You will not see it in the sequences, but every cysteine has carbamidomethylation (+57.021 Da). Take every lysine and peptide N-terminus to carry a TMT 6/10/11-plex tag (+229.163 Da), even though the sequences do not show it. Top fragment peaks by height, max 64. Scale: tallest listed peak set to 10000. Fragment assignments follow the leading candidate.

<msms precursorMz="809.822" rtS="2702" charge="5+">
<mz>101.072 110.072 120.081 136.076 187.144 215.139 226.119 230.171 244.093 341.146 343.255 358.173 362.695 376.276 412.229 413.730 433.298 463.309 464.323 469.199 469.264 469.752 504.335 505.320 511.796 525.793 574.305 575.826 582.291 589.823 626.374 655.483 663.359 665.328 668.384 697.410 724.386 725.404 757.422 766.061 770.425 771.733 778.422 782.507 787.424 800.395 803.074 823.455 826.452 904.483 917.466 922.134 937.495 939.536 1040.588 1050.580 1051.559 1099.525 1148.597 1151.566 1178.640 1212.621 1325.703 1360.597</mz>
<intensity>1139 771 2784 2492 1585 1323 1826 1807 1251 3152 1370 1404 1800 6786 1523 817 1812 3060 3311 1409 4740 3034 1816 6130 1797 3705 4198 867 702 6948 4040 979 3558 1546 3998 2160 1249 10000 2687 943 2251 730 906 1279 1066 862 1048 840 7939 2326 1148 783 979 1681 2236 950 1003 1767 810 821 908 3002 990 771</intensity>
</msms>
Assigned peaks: 101.072 [Imm-Q]; 110.072 [Imm-H]; 120.081 [Imm-F]; 136.076 [Imm-Y]; 187.144 [internal-IT-CO]; 215.139 [internal-IT]; 226.119 [internal-QP]; 230.171 [whole tag]; 244.093 [internal-QD]; 341.146 [internal-PQD]; 343.255 [b1]; 362.695 [b4²⁺]; 376.276 [y1]; 412.229 [b5²⁺]; 413.730 [y5²⁺]; 505.320 [y2]; 511.796 [y7-H2O²⁺]; 525.793 [b7²⁺]; 582.291 [internal-PQDQI]; 589.823 [b8²⁺]; 663.359 [b9²⁺]; 668.384 [y3]; 724.386 [b4]; 725.404 [y4]; 766.061 [b16³⁺]; 800.395 [internal-PDKDD]; 823.455 [b5]; 826.452 [y5]; 922.134 [b20³⁺]; 937.495 [b6]; 939.536 [y6]; 1040.588 [y7]; 1050.580 [b7]; 1148.597 [b16²⁺]; 1178.640 [b8]; 1212.621 [b17²⁺]; 1325.703 [b9]
Possible identities: {"LEHDVNIQFPDKDDGNQPQDQITITGYEK": 0.99}
Modifications: only the fixed ones; Bonds covered: 17 of 28; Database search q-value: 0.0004; Measured neutral mass: 4044.074 Da; Order taken from the database: E2-D4, P10-N16, P18-D20, Q21-I22
Looks chimeric with: NTEPVM(+15.99)DSDGSFFMYSK (3+, m/z 810.39): 463.309 [y2]; 574.305 [b3]; 626.374 [y3]; 770.425 [b5]; 904.483 [y5]; 917.466 [b6]

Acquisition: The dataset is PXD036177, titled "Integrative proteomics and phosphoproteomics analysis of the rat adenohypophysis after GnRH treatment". Sample origin: Rattus norvegicus. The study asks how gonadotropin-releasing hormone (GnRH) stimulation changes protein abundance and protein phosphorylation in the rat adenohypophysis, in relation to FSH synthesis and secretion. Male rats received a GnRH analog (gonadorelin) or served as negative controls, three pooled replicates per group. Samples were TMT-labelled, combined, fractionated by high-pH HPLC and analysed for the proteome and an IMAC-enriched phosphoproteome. The sample: material: adenohypophysis; multiplexed conditions: negative control and GnRH (gonadorelin) treated. The peptides result from digestion with trypsin. Instrument = Q Exactive HF; fragmentation = HCD.